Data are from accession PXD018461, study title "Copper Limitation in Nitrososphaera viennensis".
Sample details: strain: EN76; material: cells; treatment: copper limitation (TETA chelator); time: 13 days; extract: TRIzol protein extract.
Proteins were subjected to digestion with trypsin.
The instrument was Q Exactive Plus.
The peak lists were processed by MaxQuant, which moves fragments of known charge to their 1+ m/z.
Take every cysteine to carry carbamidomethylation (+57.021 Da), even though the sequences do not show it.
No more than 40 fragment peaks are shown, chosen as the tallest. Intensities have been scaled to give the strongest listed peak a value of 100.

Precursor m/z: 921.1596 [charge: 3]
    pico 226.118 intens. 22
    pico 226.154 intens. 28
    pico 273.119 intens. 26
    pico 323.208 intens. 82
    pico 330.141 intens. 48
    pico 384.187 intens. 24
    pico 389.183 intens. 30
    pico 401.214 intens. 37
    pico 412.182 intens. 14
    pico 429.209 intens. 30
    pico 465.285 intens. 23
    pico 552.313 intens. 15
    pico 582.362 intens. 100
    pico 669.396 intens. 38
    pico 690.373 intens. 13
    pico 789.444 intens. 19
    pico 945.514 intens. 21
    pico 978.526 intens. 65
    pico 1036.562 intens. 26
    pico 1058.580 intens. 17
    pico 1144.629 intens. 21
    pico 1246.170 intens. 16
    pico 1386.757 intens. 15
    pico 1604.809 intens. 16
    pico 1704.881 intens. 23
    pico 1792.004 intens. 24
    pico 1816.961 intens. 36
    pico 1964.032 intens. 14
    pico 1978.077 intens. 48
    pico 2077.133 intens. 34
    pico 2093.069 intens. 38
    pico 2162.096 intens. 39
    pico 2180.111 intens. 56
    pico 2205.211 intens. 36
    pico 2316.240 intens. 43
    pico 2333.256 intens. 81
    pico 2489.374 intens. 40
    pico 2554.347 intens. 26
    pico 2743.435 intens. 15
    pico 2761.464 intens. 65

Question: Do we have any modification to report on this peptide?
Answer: The answer is no.

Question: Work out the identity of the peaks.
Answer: 226.154 [PK internal] | 273.119 [b3] | 323.208 [PPK internal] | 330.141 [b4] | 401.214 [a5] | 412.182 [b5-NH3] | 429.209 [b5] | 465.285 [PPKAA internal] | 582.362 [y6] | 669.396 [y7] | 945.514 [y9] | 1058.580 [y10] | 1604.809 [b15] | 1792.004 [y16] | 1816.961 [b17] | 1964.032 [b18] | 1978.077 [y18] | 2077.133 [y19] | 2093.069 [b19] | 2162.096 [b20-H2O] | 2180.111 [b20] | 2205.211 [y20] | 2316.240 [y21-NH3] | 2333.256 [y21] | 2489.374 [y23] | 2761.464 [precursor]

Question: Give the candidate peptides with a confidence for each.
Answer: SGQGVQQVADHIIRDVLFESPPKAAV
Estimated confidence: high, 99%

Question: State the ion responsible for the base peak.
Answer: The ion y6 accounts for m/z 582.362: the last 6 residues (PPKAAV), charge 1+.

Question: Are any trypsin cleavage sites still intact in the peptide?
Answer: 2, C-terminal to R14 and K23.